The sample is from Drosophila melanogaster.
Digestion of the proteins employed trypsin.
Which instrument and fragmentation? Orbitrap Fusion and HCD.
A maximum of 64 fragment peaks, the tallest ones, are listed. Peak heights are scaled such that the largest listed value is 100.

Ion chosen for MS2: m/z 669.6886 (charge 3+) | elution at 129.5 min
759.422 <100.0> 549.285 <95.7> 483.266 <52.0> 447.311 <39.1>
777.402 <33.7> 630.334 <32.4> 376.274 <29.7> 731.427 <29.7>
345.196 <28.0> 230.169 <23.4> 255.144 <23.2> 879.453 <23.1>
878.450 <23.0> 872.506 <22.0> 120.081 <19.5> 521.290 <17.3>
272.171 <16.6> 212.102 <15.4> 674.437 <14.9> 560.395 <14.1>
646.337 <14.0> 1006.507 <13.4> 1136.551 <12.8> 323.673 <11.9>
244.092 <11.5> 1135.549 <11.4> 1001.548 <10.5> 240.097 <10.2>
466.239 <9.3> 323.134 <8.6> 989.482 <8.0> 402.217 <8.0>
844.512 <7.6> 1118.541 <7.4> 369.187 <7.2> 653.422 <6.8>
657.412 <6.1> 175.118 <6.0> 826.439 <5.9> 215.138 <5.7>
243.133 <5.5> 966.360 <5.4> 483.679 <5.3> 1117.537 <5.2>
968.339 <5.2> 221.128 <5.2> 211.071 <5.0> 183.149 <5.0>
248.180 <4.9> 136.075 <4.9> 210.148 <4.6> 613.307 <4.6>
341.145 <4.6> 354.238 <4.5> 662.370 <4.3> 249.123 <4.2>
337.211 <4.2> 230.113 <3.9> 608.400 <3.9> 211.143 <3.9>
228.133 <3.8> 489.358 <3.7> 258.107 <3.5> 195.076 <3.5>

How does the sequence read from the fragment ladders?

Precursor record: m/z 669.6886 | charge 3+ | neutral mass 2006.044 Da.

With water plus a proton (19.018) as the starting point, the y ladder from the C-terminus reads:
y1 175.118: +156.100 = R
y2 272.171: +97.053 = P
y4 483.266: +211.095 = a gap, perhaps N + P
y5 630.334: +147.068 = F
y6 777.402: +147.068 = F
y7 878.450: +101.048 = T
y8 1006.507: +128.057 = Q
y9 1135.549: +129.042 = E
From the last y ion up to MH+: 871.50 = a stretch that the mass alone does not identify

b ions read from the N-terminal end; the starting point is a proton (1.007):
b1 345.196: +344.189 = D with the terminal +229.16
b2 402.217: +57.021 = G
b3 549.285: +147.068 = F
b4 646.337: +97.052 = P
b5 759.422: +113.085 = L/I
b6 872.506: +113.084 = L/I
b7 1001.548: +129.042 = E

That gives [+229.1629]-DGFPLLEQTFF[211.095]PR; these steps do not settle the rest. Each L may be isoleucine.

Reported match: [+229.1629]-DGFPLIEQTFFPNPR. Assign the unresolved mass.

The gap of 211.095 is PN, calculated 211.096.
Total: 2006.046 Da calculated, 2006.044 Da from the precursor.

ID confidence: confident, 99%
Matched peaks:
- y1+, 175.12
- y2+, 272.17
- y4+, 483.27
- y5+, 630.33
- y6+, 777.40
- y7+, 878.45
- y8+, 1006.51
- y9+, 1135.55
- b1+, 345.20
- b2+, 402.22
- b3+, 549.29
- b4+, 646.34
- b5+, 759.42
- b6+, 872.51
- b7+, 1001.55
- y2-NH3+, 255.14
- y3-NH3+, 369.19
- y4-NH3+, 466.24
- y5-NH3+, 613.31
- y8-NH3+, 989.48
- y9-H2O+, 1117.54
- a3+, 521.29
- a5+, 731.43
- a6+, 844.51
- PL-CO internal, 183.15
- PL internal, 211.14
- PN internal, 212.10
- IE-CO internal, 215.14
- TF-CO internal, 221.13
- QT internal, 230.11
- EQ-H2O internal, 240.10
- IE internal, 243.13
- TF internal, 249.12
- EQ internal, 258.11
- imm. F, 120.08
- whole tag, 230.17
- y7+ isotope, 879.45
- y9+ isotope, 1136.55